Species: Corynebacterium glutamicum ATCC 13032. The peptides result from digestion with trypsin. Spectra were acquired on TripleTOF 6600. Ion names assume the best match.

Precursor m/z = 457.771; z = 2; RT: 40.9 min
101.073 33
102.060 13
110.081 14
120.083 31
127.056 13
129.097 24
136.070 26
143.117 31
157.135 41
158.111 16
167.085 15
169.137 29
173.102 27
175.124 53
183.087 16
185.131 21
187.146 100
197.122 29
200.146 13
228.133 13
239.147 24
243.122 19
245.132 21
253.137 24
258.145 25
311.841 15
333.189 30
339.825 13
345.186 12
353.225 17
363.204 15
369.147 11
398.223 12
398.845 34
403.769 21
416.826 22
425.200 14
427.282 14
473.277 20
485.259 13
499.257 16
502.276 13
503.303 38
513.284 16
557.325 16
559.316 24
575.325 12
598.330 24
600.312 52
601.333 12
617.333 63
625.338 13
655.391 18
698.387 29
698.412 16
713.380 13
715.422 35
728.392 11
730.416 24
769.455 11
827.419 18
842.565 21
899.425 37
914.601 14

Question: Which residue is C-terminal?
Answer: That is arginine (R).

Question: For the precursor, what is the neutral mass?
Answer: 913.527 Da, the result of (m/z minus 1.00728) times 2.

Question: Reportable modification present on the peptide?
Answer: Negative.

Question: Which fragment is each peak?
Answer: 333.19: y3 +ASR | 503.30: y5 +GL | 617.33: y6 +N | 730.42: y7 +I | 185.13: b2 +AL | 600.31: y6-NH3 | 713.38: y7-NH3 | 157.14: a2

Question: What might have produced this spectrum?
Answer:
- ALINGLASR [90%]

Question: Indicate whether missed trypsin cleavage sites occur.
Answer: No site was missed.

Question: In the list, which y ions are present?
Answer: y3, y5, y6 and y7.

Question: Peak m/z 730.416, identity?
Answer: The signal at m/z 730.416 is annotated y7: the last 7 residues (INGLASR), charge 1+.

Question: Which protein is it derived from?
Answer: Cyclopropane fatty acid synthase and related methyltransferases (Cgl0573, Q8NSU4), residues 152 to 160.